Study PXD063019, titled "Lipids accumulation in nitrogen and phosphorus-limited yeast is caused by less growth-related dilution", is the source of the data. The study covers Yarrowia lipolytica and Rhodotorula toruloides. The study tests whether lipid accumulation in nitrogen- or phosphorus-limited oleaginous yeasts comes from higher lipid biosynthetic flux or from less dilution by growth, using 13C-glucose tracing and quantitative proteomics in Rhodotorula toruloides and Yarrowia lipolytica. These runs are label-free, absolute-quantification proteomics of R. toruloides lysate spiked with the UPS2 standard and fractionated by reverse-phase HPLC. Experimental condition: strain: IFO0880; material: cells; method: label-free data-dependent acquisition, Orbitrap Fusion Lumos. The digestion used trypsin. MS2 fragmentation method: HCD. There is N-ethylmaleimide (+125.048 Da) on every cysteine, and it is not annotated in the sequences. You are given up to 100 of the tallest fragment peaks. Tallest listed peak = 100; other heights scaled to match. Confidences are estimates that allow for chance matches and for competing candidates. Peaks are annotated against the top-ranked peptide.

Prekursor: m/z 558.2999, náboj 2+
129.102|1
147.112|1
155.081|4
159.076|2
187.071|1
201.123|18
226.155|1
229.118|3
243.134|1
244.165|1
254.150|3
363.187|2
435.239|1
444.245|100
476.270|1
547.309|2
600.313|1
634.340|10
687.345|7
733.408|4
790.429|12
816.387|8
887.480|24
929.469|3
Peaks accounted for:
  147.11 y1+
  363.19 y3+
  476.27 y4+
  547.31 y5+
  634.34 y6+
  733.41 y7+
  790.43 y8+
  887.48 y9+
  444.25 y9++
  229.12 b2+
  129.10 y1-H2O+
  435.24 y9-H2O++
  201.12 a2+
  155.08 internal PG
  159.08 internal SA
  254.15 internal PGV
First choice: DLPGVSALSEK
Confidence: secure
Modifications: none
Calculated mass: 1114.5870 Da
Share of listed intensity explained: 89%
Backbone bonds with an ion: 8 of 10
Precursor neutral mass: 1114.585 Da
Order taken from the database: D1-L2, S9-E10